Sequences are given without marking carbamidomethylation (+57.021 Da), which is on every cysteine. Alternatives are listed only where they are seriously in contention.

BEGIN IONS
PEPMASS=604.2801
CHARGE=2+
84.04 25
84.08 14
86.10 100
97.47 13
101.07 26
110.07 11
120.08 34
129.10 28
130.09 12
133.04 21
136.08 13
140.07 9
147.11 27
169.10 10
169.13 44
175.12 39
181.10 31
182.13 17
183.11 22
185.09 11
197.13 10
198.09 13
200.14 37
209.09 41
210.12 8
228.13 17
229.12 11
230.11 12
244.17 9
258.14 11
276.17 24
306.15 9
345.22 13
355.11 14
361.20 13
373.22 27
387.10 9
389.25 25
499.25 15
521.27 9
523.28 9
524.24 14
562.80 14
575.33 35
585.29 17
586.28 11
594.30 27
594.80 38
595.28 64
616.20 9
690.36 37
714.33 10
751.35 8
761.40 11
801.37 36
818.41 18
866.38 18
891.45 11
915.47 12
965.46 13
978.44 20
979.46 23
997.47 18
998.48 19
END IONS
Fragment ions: 86.10 (Imm-L/I), 595.28 (parent-H2O(2+)), 175.12 (y1), 690.36 (y5), 575.33 (y4), 101.07 (a1), 389.25 (y3), 84.04 (Imm-Q-NH3), 276.17 (y2), 133.04 (Imm-C(cam)), 978.44 (y7), 818.41 (y6), 230.11 (b2), 616.20 (b5-NH3)
Peptide matches:
* QTCQDWLTR [secure]
Modifications: only the fixed ones
Monoisotopic mass: 1206.5452 Da
Share of listed intensity explained: 34%
Precursor neutral mass: 1206.546 Da

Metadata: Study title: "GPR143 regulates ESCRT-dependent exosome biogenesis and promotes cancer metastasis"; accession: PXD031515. Sample species: Homo sapiens. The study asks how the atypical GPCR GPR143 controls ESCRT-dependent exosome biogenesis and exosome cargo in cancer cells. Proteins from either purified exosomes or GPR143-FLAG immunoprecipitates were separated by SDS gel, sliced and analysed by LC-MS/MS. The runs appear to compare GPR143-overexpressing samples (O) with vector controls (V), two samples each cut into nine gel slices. The instrument used was Q Exactive.